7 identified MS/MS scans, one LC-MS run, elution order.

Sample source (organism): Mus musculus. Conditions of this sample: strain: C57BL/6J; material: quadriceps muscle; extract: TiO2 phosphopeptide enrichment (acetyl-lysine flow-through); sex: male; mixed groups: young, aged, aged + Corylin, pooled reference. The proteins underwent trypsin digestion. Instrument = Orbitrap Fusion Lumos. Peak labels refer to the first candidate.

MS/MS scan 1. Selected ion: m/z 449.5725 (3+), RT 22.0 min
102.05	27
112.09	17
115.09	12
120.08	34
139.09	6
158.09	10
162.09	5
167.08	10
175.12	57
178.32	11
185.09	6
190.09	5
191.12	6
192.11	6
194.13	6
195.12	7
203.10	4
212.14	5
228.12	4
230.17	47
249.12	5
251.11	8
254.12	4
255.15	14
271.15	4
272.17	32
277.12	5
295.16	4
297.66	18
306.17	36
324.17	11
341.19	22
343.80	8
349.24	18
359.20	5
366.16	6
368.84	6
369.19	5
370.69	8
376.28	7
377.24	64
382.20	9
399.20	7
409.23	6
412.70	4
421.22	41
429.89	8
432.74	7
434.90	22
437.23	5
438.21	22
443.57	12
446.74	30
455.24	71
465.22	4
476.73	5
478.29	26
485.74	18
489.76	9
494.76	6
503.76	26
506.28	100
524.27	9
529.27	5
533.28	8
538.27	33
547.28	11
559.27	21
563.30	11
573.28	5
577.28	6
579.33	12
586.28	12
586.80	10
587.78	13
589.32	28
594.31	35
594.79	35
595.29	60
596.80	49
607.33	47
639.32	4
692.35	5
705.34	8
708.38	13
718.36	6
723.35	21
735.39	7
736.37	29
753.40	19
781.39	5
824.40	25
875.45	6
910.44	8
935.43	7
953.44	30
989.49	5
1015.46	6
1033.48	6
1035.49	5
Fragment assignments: 175.12 -> y(1); 272.17 -> y(2); 341.19 -> y(3); 455.24 -> y(4); 228.12 -> y(4)++; 306.17 -> y(5)++; 370.69 -> y(6)++; 421.22 -> y(7)++; 485.74 -> y(8)++; 377.24 -> b(1); 506.28 -> b(2); 607.33 -> b(3); 736.37 -> b(4); 446.74 -> b(5)++; 503.76 -> b(6)++; 538.27 -> b(7)++; 586.80 -> b(8)++; 158.09 -> y(1)-NH3; 255.15 -> y(2)-NH3; 324.17 -> y(3)-NH3; 437.23 -> y(4)-H2O; 438.21 -> y(4)-NH3; 594.31 -> y(5)-NH3; 297.66 -> y(5)-NH3++; 723.35 -> y(6)-NH3; 824.40 -> y(7)-NH3; 412.70 -> y(7)-NH3++; 953.44 -> y(8)-NH3; 476.73 -> y(8)-H2O++; 589.32 -> b(3)-H2O; 718.36 -> b(4)-H2O; 875.45 -> b(5)-NH3; 989.49 -> b(6)-NH3; 494.76 -> b(6)-H2O++; 529.27 -> b(7)-H2O++; 349.24 -> a(1); 478.29 -> a(2); 579.33 -> a(3); 708.38 -> a(4); 443.57 -> parent-H2O+++; 139.09 -> int(S[-18.0106]P-CO); 167.08 -> int(S[-18.0106]P); 271.15 -> int(RN); 102.05 -> Imm-E; 112.09 -> Imm-R-NH3; 120.08 -> Imm-F; 230.17 -> tag ion
Candidates: {"[+229.1629]-FETERNS[-18.0106]PR": 0.90}
Elemental formula: C55[13C]4H92N17[15N]O18; Measured neutral mass: 1345.696 Da

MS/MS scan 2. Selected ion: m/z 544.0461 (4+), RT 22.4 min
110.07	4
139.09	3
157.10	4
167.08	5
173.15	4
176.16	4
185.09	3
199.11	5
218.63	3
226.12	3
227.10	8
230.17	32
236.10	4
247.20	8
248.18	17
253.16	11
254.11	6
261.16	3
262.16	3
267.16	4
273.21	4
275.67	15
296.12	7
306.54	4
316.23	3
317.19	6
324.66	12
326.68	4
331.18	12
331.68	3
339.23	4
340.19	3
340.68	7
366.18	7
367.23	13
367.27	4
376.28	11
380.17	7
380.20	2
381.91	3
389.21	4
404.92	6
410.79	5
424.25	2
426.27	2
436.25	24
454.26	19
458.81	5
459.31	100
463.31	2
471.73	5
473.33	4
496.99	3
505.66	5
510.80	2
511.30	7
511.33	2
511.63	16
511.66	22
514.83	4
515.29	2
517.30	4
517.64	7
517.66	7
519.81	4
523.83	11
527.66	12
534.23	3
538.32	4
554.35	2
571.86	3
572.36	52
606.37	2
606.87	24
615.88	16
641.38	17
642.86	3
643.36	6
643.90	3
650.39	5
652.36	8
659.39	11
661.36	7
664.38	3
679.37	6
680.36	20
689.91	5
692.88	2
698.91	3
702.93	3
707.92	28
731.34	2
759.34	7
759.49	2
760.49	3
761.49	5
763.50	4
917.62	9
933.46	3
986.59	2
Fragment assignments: 376.28 -> y(1); 367.27 -> y(2)++; 410.79 -> y(3)++; 917.62 -> y(4); 459.31 -> y(4)++; 306.54 -> y(4)+++; 523.83 -> y(5)++; 572.36 -> y(6)++; 381.91 -> y(6)+++; 615.88 -> y(7)++; 659.39 -> y(8)++; 707.92 -> y(9)++; 367.23 -> b(1); 534.23 -> b(2); 759.34 -> b(4); 380.17 -> b(4)++; 514.83 -> y(5)-H2O++; 606.87 -> y(7)-H2O++; 650.39 -> y(8)-H2O++; 698.91 -> y(9)-H2O++; 436.25 -> b(2)-H3PO4; 218.63 -> b(2)-H3PO4++; 267.16 -> b(3)-H3PO4++; 661.36 -> b(4)-H3PO4; 331.18 -> b(4)-H3PO4++; 339.23 -> a(1); 731.34 -> a(4); 157.10 -> int(PS-CO); 167.08 -> int(PS-H2O); 185.09 -> int(PS); 199.11 -> int(PE-CO); 226.12 -> int(PQ); 227.10 -> int(PE); 110.07 -> Imm-H; 230.17 -> tag ion
Candidates: {"[+229.1629]-HS[+79.9663]PQPSSPEPSK[+229.1629]K[+229.1629]": 0.98}
Elemental formula: C84[13C]12H157N21[15N]3O30P; Measured neutral mass: 2172.155 Da

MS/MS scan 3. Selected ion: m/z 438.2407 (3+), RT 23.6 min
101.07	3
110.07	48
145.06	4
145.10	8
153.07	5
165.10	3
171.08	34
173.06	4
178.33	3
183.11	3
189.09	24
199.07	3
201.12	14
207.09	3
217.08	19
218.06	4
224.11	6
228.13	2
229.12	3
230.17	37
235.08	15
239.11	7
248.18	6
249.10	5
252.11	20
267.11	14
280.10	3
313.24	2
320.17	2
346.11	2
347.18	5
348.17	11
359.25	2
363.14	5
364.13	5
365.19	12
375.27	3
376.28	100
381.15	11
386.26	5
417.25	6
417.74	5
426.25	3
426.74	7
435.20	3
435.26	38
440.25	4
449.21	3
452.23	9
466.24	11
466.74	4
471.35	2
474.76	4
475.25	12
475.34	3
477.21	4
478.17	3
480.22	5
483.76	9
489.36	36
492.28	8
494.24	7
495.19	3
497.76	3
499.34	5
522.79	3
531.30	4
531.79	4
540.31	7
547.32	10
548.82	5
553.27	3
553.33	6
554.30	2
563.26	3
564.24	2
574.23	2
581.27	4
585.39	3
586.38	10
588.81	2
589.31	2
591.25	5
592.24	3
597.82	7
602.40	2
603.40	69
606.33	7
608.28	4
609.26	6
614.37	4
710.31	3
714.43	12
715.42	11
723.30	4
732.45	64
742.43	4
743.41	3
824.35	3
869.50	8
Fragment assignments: 376.28 -> y(1); 489.36 -> y(2); 603.40 -> y(3); 732.45 -> y(4); 869.50 -> y(5); 435.26 -> y(5)++; 492.28 -> y(6)++; 548.82 -> y(7)++; 606.33 -> y(8)++; 217.08 -> b(2); 581.27 -> b(5); 710.31 -> b(6); 824.35 -> b(7); 359.25 -> y(1)-NH3; 471.35 -> y(2)-H2O; 585.39 -> y(3)-H2O; 586.38 -> y(3)-NH3; 714.43 -> y(4)-H2O; 715.42 -> y(4)-NH3; 426.25 -> y(5)-H2O++; 426.74 -> y(5)-NH3++; 483.76 -> y(6)-NH3++; 540.31 -> y(7)-NH3++; 597.82 -> y(8)-NH3++; 199.07 -> b(2)-H2O; 563.26 -> b(5)-H2O; 564.24 -> b(5)-NH3; 189.09 -> a(2); 553.27 -> a(5); 201.12 -> int(DL-CO); 224.11 -> int(NH-CO); 228.13 -> int(LN); 229.12 -> int(DL); 239.11 -> int(HE-CO); 249.10 -> int(HE-H2O); 252.11 -> int(NH); 267.11 -> int(HE); 363.14 -> int(NHE-H2O); 365.19 -> int(LNH); 381.15 -> int(NHE); 480.22 -> int(DLNH); 494.24 -> int(LNHE); 495.19 -> int(NHEN); 110.07 -> Imm-H; 230.17 -> tag ion
Candidates: {"TDLNHENLK[+229.1629]": 0.99}
Elemental formula: C53[13C]4H94N15[15N]O19; Measured neutral mass: 1311.700 Da

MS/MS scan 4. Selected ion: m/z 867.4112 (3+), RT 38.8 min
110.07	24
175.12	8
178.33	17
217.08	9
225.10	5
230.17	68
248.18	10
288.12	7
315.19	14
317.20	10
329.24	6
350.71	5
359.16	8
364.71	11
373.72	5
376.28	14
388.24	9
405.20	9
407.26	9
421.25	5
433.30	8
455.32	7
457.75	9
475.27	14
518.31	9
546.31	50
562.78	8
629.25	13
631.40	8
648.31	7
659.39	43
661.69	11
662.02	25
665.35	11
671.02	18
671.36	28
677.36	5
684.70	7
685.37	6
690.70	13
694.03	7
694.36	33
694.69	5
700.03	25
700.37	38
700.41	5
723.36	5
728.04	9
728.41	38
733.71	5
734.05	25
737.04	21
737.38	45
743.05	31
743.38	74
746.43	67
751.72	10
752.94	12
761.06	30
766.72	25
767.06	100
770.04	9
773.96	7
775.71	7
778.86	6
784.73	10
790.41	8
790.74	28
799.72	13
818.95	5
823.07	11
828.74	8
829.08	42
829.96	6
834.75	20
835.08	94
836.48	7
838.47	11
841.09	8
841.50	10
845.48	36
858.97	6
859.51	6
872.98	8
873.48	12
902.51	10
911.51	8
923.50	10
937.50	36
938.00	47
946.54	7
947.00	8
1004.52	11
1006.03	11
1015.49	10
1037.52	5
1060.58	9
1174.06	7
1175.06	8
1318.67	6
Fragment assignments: 629.25 -> y(6); 317.20 -> b(1); 388.24 -> b(2); 475.27 -> b(3); 546.31 -> b(4); 659.39 -> b(5); 746.43 -> b(6); 859.51 -> b(7); 946.54 -> b(8); 1060.58 -> b(10); 1318.67 -> b(12); 838.47 -> b(13)++; 778.86 -> y(13)-H3PO4++; 728.41 -> b(6)-H2O; 841.50 -> b(7)-H2O; 872.98 -> b(14)-H3PO4++; 937.50 -> b(15)-H3PO4++; 1006.03 -> b(16)-H3PO4++; 518.31 -> a(4); 631.40 -> a(5); 834.75 -> parent-H3PO4+++; 288.12 -> int(SEA); 359.16 -> int(SEAA); 110.07 -> Imm-H; 230.17 -> tag ion; 873.48 -> b(14)-H3PO4++ M+1; 938.00 -> b(15)-H3PO4++ M+1
Candidates: {"[+229.1629]-SASALSISGGEEK[+229.1629]S[+79.9663]EHSEAAD": 0.99}
Elemental formula: C98[13C]8H173N26[15N]2O45P; Measured neutral mass: 2599.212 Da

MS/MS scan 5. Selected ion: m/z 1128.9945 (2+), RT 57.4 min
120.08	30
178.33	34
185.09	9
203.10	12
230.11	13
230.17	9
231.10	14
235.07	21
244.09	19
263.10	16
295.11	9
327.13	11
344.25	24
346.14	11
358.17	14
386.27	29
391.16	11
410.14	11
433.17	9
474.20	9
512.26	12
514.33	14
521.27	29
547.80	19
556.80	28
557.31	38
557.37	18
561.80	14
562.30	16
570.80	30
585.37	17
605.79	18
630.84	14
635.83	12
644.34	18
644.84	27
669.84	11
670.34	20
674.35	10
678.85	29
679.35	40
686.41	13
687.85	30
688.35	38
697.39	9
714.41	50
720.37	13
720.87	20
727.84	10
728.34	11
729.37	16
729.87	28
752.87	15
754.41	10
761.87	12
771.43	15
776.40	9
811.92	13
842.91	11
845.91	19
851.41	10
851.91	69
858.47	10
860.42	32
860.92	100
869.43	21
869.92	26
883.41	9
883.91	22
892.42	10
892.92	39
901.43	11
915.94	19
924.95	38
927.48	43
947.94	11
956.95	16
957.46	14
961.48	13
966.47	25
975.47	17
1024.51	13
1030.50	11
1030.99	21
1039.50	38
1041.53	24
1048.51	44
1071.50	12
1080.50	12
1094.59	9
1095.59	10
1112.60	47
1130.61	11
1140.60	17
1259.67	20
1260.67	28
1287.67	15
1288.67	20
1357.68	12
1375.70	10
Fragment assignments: 386.27 -> b(1); 514.33 -> b(3); 585.37 -> b(4); 714.41 -> b(5); 771.43 -> b(6); 858.47 -> b(7); 230.11 -> y(2)-H2O; 231.10 -> y(2)-NH3; 358.17 -> y(3)-H2O; 697.39 -> b(5)-NH3; 754.41 -> b(6)-NH3; 927.48 -> b(8)-H3PO4; 1041.53 -> b(9)-H3PO4; 521.27 -> b(9)-H3PO4++; 1140.60 -> b(10)-H3PO4; 570.80 -> b(10)-H3PO4++; 1287.67 -> b(11)-H3PO4; 644.34 -> b(11)-H3PO4++; 687.85 -> b(12)-H3PO4++; 727.84 -> b(12)-H2O++; 892.42 -> b(15)-H3PO4++; 557.37 -> a(4); 686.41 -> a(5); 391.16 -> int(FDQ); 410.14 -> int(M[+15.9949]FD); 120.08 -> Imm-F; 230.17 -> tag ion; 644.84 -> b(11)-H3PO4++ M+1; 688.35 -> b(12)-H3PO4++ M+1; 728.34 -> b(12)-H2O++ M+1; 1288.67 -> b(11)-H3PO4 M+1
Candidates: {"[+229.1629]-RAGAEGSS[+79.9663]NVFSM[+15.9949]FDQTQ": 0.95}
Elemental formula: C88[13C]4H143N25[15N]O36PS; Measured neutral mass: 2255.974 Da

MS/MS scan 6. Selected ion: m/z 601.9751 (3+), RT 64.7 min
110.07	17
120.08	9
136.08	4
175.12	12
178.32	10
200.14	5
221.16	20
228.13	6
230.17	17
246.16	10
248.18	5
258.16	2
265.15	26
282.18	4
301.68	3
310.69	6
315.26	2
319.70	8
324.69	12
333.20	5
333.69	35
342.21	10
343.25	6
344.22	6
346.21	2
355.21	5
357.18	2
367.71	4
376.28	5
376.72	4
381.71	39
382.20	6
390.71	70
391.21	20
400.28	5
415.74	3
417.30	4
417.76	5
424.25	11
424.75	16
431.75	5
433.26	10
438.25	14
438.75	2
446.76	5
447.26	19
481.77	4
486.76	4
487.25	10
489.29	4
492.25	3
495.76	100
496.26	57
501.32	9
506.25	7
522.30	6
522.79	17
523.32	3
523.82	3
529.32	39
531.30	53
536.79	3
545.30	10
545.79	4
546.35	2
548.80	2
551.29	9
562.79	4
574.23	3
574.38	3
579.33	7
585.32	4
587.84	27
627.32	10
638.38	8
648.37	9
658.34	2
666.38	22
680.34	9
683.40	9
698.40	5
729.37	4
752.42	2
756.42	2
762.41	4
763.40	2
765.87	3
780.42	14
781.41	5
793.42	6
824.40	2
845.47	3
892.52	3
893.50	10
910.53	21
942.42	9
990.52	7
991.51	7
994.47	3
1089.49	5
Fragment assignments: 175.12 -> y(1); 551.29 -> y(4); 680.34 -> y(5); 793.42 -> y(6); 942.42 -> y(7); 1089.49 -> y(8); 258.16 -> b(2)++; 301.68 -> b(3)++; 431.75 -> b(5)++; 506.25 -> b(6)++; 562.79 -> b(7)++; 627.32 -> b(8)++; 765.87 -> b(10)++; 585.32 -> b(3)-NH3; 698.40 -> b(4)-NH3; 845.47 -> b(5)-NH3; 994.47 -> b(6)-NH3; 120.08 -> Imm-F; 136.08 -> Imm-Y; 230.17 -> tag ion
Candidates: {"[+229.1629]-RESIFC[+45.9877]IQ[+0.9840]YNVR": 0.90}
Elemental formula: C76[13C]4H127N20[15N]O22S2; Measured neutral mass: 1802.903 Da

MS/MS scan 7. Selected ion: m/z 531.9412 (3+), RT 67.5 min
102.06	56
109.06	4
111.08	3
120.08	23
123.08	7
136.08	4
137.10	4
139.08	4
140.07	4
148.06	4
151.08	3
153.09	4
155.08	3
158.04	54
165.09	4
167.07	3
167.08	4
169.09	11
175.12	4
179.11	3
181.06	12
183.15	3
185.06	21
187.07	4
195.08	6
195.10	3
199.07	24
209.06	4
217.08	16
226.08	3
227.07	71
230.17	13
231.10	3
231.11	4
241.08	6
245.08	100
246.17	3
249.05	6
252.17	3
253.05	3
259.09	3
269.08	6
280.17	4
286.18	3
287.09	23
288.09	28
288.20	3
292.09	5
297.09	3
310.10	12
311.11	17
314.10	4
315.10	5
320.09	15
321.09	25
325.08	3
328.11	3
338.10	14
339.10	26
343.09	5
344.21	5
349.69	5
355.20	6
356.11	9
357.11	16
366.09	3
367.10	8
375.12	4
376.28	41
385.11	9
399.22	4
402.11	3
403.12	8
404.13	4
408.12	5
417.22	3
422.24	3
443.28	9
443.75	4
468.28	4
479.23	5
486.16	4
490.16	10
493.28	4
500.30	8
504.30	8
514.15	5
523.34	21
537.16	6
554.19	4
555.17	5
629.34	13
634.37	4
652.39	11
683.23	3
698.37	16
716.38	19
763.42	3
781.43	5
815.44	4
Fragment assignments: 286.18 -> y(3); 344.21 -> b(1); 443.28 -> b(2); 500.30 -> b(3); 629.34 -> b(4); 716.38 -> b(5); 815.44 -> b(6); 355.20 -> y(4)-H3PO4; 468.28 -> y(5)-H3PO4; 698.37 -> b(5)-H2O; 102.06 -> Imm-E; 230.17 -> tag ion
Candidates: {"[+229.1629]-NVGESVAAALS[+79.9663]PLG": 0.90}
Elemental formula: C63[13C]4H114N16[15N]O25P; Measured neutral mass: 1592.802 Da